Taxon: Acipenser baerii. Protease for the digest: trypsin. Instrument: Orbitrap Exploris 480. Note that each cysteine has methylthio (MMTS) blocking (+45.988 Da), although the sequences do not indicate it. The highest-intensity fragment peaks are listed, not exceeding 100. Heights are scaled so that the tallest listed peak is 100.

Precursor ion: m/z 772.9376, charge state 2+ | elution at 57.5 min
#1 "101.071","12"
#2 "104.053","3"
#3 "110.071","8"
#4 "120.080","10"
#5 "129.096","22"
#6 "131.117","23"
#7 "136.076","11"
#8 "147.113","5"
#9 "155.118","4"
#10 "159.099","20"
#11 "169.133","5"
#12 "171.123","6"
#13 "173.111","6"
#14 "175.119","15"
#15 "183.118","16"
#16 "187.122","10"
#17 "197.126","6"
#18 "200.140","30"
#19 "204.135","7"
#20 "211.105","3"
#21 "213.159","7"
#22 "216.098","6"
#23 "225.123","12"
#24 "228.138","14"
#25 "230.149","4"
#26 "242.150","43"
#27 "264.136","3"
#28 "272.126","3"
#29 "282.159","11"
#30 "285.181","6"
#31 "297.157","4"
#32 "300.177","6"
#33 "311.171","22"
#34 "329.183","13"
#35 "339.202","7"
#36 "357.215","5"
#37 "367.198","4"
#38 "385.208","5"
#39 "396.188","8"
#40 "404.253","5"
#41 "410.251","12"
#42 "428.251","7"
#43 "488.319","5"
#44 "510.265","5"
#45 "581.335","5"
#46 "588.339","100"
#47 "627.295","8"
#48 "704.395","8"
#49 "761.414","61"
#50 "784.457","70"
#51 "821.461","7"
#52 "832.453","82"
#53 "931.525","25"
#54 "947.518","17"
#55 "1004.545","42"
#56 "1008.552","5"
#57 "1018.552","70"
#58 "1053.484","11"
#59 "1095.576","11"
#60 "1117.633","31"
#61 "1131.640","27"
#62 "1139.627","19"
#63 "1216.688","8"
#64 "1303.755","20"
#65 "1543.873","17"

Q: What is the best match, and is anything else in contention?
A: LQSVLGYPVPSSIGK, probability 0.99

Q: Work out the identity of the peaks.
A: 147.113 y1+, 204.135 y2+, 404.253 y4+, 588.339 y6+, 784.457 y8+, 947.518 y9+, 1004.545 y10+, 1117.633 y11+, 1216.688 y12+, 242.150 b2+, 329.183 b3+, 428.251 b4+, 761.414 b7+, 225.123 b2-NH3+, 311.171 b3-H2O+, 581.335 b6-NH3+, 213.159 int. VL, 216.098 int. QS, 272.126 int. PSS, 357.215 int. SVLG, 385.208 int. PSSI, 101.071 immonium Q, 136.076 immonium Y
Further peaks fit a co-eluting peptide: QVANMTKPTTIISVAGDTVTLR, charge 3, m/z 772.76; its peaks: 175.119 y1+, 488.319 y4+, 704.395 y6+, 832.453 y8+, 931.525 y9+, 1018.552 y10+, 1131.640 y11+, 1543.873 y15+